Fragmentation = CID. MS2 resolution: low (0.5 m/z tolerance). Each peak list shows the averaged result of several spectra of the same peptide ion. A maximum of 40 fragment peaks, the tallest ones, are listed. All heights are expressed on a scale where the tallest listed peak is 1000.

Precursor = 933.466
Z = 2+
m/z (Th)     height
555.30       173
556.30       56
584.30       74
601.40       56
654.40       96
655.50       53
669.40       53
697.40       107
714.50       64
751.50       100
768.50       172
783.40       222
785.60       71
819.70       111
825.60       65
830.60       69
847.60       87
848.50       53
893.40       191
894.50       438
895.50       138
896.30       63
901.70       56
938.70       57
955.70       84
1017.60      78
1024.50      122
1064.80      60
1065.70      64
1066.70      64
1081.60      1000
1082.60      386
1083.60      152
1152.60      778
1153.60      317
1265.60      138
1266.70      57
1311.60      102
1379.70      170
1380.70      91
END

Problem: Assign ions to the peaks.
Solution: 555.30 (y4+), 654.40 (y5+ +V), 783.40 (y6+ +E), 1024.50 (y8+ +IQ), 1081.60 (y9+ +G), 1152.60 (y10+ +A), 1265.60 (y11+ +L), 1379.70 (y12+ +N), 601.40 (b5+), 714.50 (b6+ +L), 785.60 (b7+ +A), 1083.60 (b10+ +GIQ), 1311.60 (b12+ +EV), 893.40 (y7-H2O+), 894.50 (y7-NH3+), 584.30 (b5-NH3+), 697.40 (b6-NH3+), 768.50 (b7-NH3+), 1065.70 (b10-H2O+), 1066.70 (b10-NH3+), 556.30 (y4+ isotope), 655.50 (y5+ isotope), 895.50 (y7-NH3+ isotope), 1082.60 (y9+ isotope), 1153.60 (y10+ isotope), 1266.70 (y11+ isotope), 1380.70 (y12+ isotope)

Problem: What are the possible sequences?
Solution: {"LNMQNLAGIQEVNM[+15.9949]FK": "99%"}

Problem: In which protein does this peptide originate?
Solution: Nascent polypeptide-associated complex subunit beta (btf3, Q92371), residues 48 to 63.

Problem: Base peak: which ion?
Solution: m/z 1081.60 = y9+; the last 9 residues (GIQEVNMFK), charge 1+.

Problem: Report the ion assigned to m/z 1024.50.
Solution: m/z 1024.50, ion y8+, the last 8 residues (IQEVNMFK), charge 1+.